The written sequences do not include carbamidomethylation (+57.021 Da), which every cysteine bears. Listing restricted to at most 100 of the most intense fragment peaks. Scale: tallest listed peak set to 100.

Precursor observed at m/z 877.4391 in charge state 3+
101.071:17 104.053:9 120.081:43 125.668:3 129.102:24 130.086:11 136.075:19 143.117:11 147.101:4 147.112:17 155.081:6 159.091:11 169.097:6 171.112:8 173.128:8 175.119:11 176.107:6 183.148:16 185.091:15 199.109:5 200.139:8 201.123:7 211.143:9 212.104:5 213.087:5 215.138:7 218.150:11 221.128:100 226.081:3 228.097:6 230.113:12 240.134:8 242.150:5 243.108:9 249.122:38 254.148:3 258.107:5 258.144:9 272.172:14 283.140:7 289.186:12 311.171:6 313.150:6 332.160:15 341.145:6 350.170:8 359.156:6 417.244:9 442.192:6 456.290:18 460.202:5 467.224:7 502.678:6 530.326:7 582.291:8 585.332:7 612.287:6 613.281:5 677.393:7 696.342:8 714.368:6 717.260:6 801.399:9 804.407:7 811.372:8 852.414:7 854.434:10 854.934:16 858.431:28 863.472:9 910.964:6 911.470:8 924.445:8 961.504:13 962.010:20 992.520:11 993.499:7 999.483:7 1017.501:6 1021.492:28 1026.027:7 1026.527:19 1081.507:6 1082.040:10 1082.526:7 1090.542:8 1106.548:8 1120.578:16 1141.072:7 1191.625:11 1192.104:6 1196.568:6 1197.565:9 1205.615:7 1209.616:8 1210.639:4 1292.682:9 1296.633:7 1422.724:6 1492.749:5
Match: TFTTQETITN[Deamidated]AETAKEWFLQAAK (0.70)
Observed mass: 2629.295 Da
What each peak is:
221.128  a2
120.081  immonium F
249.122  b2
129.102  y1-18
962.010  y17^2+
1026.527  y18^2+
101.071  immonium Q
147.112  y1
854.934  y15^2+
332.160  b3-18
230.113  TQ internal
289.186  y3
130.086  y1-17
992.520  y8
159.091  immonium W
218.150  y2
1082.040  y19-17^2+
1292.682  y11
258.144  KE internal
863.472  y7
417.244  y4
911.470  y16^2+
1090.542  y19^2+
240.134  KE-18 internal
811.372  b15-17^2+
200.139  y2-18
350.170  b3
677.393  y6
215.138  TI internal
804.407  y14^2+
530.326  y5
1141.072  y20^2+
201.123  y2-17
1017.501  y18-18^2+
341.145  TQE-18 internal
359.156  TQE internal
258.107  QE internal
242.150  LQ internal
212.104  TQ-18 internal
460.202  TTQE internal

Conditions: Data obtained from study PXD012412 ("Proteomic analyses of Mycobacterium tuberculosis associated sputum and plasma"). The study covers Mycobacterium tuberculosis and Homo sapiens. Proteins digested by filter-aided sample preparation (FASP) with trypsin; shotgun LC-MS/MS on an Ultimate 3000 nano-LC coupled to a Q Exactive mass spectrometer, data-dependent acquisition. Protein cleavage by trypsin. Precursors were fragmented using HCD; instrument: Q Exactive.